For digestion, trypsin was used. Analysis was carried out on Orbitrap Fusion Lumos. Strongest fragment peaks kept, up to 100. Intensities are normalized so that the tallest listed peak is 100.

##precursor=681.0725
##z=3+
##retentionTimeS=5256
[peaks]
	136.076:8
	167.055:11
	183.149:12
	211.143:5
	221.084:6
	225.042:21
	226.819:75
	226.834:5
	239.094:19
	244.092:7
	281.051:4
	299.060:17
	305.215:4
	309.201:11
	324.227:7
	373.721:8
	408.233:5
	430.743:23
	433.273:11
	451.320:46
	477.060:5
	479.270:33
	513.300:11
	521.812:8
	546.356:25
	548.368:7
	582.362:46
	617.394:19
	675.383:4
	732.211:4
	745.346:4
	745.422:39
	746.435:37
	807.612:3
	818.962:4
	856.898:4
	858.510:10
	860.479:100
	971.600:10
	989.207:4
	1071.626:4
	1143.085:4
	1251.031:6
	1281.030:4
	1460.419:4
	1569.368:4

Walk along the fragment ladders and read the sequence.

Charge 3+ and m/z 681.0725 put the neutral mass of the precursor at 2040.196 Da.

y-ion series, C-terminus onward, starting at 19.018 (water plus a proton):
y1 451.320: +432.302 = K(+304.21)
y2 582.362: +131.042 = M
y3 745.422: +163.060 = Y
y4 858.510: +113.088 = L/I
y5 971.600: +113.090 = L/I
Intact peptide (MH+) less the final y ion: 1069.60 = a gap that this step does not resolve

b ions in order from the N-terminus, measured from a proton (1.007):
b1 433.273: +432.266 = Q with the terminal +304.21
b2 546.356: +113.083 = L/I
b3 617.394: +71.038 = A
b4 746.435: +129.041 = E
b5 860.479: +114.044 = N

b 860.479 plus y 971.600 differs from the neutral mass plus two protons by 210.13 = possibly L/I + P

Partial sequence: [+304.2071]-QLAEN(210.13 Da)LLYMK[+304.2071]. Each L may be isoleucine.

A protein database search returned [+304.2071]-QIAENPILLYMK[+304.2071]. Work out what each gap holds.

PI accounts for the 210.13 gap (calc. 210.137).
Calculated mass 2040.194 Da; observed 2040.196 Da.

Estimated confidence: 99%
Identified fragments:
mz,ion
136.08,Y immonium
183.15,internal PI-CO
211.14,internal PI
244.09,internal EN
305.22,whole tag
324.23,internal PIL
433.27,b1
451.32,y1
546.36,b2
582.36,y2
617.39,b3
745.42,y3
746.44,b4
858.51,y4
860.48,b5
971.60,y5